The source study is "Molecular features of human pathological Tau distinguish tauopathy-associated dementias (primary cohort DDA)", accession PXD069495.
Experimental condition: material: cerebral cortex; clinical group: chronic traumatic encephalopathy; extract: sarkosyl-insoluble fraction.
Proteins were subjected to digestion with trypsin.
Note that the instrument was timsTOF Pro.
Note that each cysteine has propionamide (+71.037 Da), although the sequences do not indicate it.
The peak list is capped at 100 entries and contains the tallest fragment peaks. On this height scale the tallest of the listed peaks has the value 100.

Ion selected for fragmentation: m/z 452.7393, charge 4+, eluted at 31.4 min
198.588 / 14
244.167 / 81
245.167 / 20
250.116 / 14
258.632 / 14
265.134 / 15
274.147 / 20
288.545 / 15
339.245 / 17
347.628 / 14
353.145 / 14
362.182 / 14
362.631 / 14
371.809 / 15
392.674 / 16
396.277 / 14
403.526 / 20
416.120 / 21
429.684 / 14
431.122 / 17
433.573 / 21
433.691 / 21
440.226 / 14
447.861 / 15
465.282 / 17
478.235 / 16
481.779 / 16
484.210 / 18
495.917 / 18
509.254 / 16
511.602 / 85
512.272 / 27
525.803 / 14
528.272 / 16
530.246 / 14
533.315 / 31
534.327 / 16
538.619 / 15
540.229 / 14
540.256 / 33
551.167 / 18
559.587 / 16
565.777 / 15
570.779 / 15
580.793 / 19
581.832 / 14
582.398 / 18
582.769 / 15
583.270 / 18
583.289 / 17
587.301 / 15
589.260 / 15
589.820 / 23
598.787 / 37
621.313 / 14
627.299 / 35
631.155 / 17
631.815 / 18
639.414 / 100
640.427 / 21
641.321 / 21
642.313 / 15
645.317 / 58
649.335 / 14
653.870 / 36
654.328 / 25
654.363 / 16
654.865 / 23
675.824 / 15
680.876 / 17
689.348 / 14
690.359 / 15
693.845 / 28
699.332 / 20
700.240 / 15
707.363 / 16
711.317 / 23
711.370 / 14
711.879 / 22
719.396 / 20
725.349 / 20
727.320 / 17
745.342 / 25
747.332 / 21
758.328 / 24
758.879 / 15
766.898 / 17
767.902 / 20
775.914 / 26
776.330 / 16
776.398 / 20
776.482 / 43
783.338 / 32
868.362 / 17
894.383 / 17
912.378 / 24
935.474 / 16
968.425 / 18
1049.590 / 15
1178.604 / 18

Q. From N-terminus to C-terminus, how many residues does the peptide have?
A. 16 amino acid residues.

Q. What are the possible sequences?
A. TGVEDKESWHGKPLPK
Match confidence: 0.99

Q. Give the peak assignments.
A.
244.167 → y2+
481.779 → y8++
484.210 → b5-H2O+
582.398 → y5+
589.820 → y10++
639.414 → y6+
653.870 → y11++
711.370 → y12++
766.898 → y13-H2O++
775.914 → y13++
776.482 → y7+
1049.590 → y9+

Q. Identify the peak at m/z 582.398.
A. m/z 582.398 is assigned as y5+, that is, the last 5 residues (KPLPK), charge 1+.